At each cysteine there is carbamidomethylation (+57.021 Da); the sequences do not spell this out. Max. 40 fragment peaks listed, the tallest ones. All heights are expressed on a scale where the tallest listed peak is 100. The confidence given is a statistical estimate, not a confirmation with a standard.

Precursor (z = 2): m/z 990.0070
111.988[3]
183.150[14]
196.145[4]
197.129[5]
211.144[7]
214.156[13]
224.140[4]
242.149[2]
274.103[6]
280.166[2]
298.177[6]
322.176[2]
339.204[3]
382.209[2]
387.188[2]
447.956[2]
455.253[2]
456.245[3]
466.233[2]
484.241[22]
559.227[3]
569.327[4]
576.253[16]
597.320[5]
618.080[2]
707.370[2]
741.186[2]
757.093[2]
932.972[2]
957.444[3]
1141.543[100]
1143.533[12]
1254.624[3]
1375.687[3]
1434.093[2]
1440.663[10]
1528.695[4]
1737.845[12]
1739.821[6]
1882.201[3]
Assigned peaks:
ion	m/z
y11	1141.543
int. PISGE	484.241
y5	576.253
int. LP-CO	183.150
a2	214.156
y17	1737.845
y14	1440.663
int. LP	211.144
int. PIS	298.177
int. SGE	274.103
int. VP	197.129
int. PISGEI	597.320
b2-H2O	224.140
y12	1254.624
y5-NH3	559.227
b3	339.204
y9	957.444
int. ISGE	387.188
int. PANV	382.209
b3-NH3	322.176
b7-H2O	707.370
b2	242.149
int. PIS-H2O	280.166
Putative peptide: QLPISGEIPSPANVPSGCR
Certainty: 0.90
Elemental formula: C84H139N25O28S
Precursor error: +2.6 ppm
Share of listed intensity explained: 81%
Bond coverage: 7 of 18
Neutral mass: 1977.999 Da
Stretches of unproven order: Q1-L2, I4-S5, G6-E7, P9-S10, P11-V14, P15-R19

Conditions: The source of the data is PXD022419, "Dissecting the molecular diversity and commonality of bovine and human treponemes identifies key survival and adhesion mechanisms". The sample was digested using trypsin. Source instrument: Q Exactive.